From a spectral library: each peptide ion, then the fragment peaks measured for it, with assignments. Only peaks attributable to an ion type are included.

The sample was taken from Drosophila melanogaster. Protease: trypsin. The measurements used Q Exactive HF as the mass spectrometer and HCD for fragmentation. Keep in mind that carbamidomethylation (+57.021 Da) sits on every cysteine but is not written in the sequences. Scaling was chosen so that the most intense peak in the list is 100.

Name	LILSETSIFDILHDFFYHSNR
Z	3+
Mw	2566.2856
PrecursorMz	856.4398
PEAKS
• 199.181 (100) (a(2))
• 227.176 (45) (b(2))
• 1222.525 (36) (y(9))
• 970.456 (28) (y(7))
• 1085.473 (26) (y(8))
• 1335.622 (23) (y(10))
• 1006.489 (23) (y(16)^2)
• 1114.516 (18) (y(18)^2)
• 1171.069 (17) (y(19)^2)
• 376.191 (16) (y(3))
• 513.253 (10) (y(4))
• 611.776 (9) (y(9)^2)
• 1710.794 (9) (y(13))
• 1563.713 (9) (y(12))
• 676.324 (8) (y(5))
• 823.398 (7) (y(6))
• 1448.728 (6) (y(11))
• 912.457 (5) (y(14)^2)
END
Confidence: firm

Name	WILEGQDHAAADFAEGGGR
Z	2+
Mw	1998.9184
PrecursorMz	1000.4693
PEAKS
• 693.332 (100) (y(7))
• 950.436 (89) (y(10))
• 272.175 (80) (a(2))
• 1158.533 (76) (y(12))
• 1021.463 (72) (y(11))
• 850.886 (71) (y(17)^2)
• 300.171 (64) (b(2))
• 346.184 (64) (y(4))
• 879.393 (50) (y(9))
• 1273.571 (49) (y(13))
• 1458.614 (48) (y(15))
• 729.821 (35) (y(15)^2)
• 991.951 (33) (p-17^2)
• 808.359 (29) (y(8))
• 794.349 (29) (y(16)^2)
• 1587.671 (28) (y(16))
• 1700.740 (27) (y(17))
• 1050.500 (21) (b(9))
• 175.119 (15) (y(1))
• 546.265 (15) (y(6))
• 1192.572 (15) (b(11))
• 1307.603 (14) (b(12))
• 1401.603 (14) (y(14))
• 413.254 (13) (b(3))
• 243.134 (13) (int(LE))
• 991.467 (12) (p-18^2)
• 979.452 (12) (b(8))
• 475.225 (12) (y(5))
• 785.335 (11) (y(16)-18^2)
• 159.092 (11) (imm(W))
• 842.391 (10) (b(7))
• 907.430 (10) (y(18)^2)
END
Confidence: firm

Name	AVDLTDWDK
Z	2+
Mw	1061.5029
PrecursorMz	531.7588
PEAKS
• 143.118 (100) (a(2))
• 86.097 (28) (imm(L/I))
• 892.408 (26) (y(7))
• 171.113 (25) (b(2))
• 448.219 (16) (y(3))
• 147.113 (14) (y(1))
• 664.294 (13) (y(5))
• 286.140 (12) (b(3))
• 129.102 (11) (y(1)-18)
• 84.081 (11) (imm(K-17))
• 563.246 (11) (y(4))
• 201.123 (10) (int(DL-28))
• 130.087 (9) (y(1)-17)
• 229.119 (8) (int(DL))
• 262.140 (8) (y(2))
• 159.092 (7) (imm(W))
• 777.378 (7) (y(6))
• 445.193 (5) (int(DLTD))
• 330.165 (4) (int(DLT))
• 302.113 (4) (int(DW))
• 215.103 (4) (int(VD))
• 518.190 (2) (int(TDWD))
• 874.395 (2) (y(7)-18)
• 312.154 (2) (int(DLT-18))
END
Confidence: firm

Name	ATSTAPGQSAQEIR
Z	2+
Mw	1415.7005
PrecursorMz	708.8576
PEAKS
• 985.506 (100) (y(9))
• 493.256 (16) (y(9)^2)
• 1056.540 (9) (y(10))
• 888.453 (9) (y(8))
• 343.160 (8) (b(4)-18)
• 242.113 (8) (b(3)-18)
• 703.372 (8) (y(6))
• 173.092 (6) (b(2))
• 414.198 (5) (b(5)-18)
• 288.203 (5) (y(2))
• 175.120 (5) (y(1))
• 283.141 (4) (int(PGQ))
• 145.098 (4) (a(2))
• 968.480 (3) (y(9)-17)
• 1244.620 (3) (y(12))
• 155.082 (3) (b(2)-18)
• 616.344 (3) (y(5))
• 528.776 (3) (y(10)^2)
• 361.170 (3) (b(4))
• 831.431 (2) (y(7))
• 226.119 (1) (int(APG))
END
Confidence: firm

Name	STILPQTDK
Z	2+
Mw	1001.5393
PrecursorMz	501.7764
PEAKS
• 588.299 (100) (y(5))
• 86.097 (84) (imm(L/I))
• 284.160 (46) (b(3)-18)
• 701.385 (28) (y(6))
• 161.092 (22) (a(2))
• 70.066 (22) (imm(P))
• 189.087 (18) (b(2))
• 363.187 (17) (y(3))
• 226.118 (11) (int(PQ))
• 442.193 (11) (int(PQTD))
• 199.181 (11) (int(IL-28))
• 84.045 (11) (imm(Q-17))
• 814.461 (11) (y(7))
• 302.173 (10) (b(3))
• 570.289 (9) (y(5)-18)
• 171.077 (8) (b(2)-18)
• 294.654 (6) (y(5)^2)
• 327.167 (6) (int(PQT))
• 227.176 (4) (int(IL))
• 147.113 (3) (y(1))
END
Confidence: firm

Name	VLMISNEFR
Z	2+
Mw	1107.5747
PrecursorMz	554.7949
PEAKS
• 86.097 (100) (imm(L/I))
• 896.430 (62) (y(7))
• 185.165 (58) (a(2))
• 213.160 (49) (b(2))
• 652.306 (48) (y(5))
• 765.391 (41) (y(6))
• 322.187 (15) (y(2))
• 104.053 (12) (imm(M))
• 175.119 (12) (y(1))
END
Confidence: firm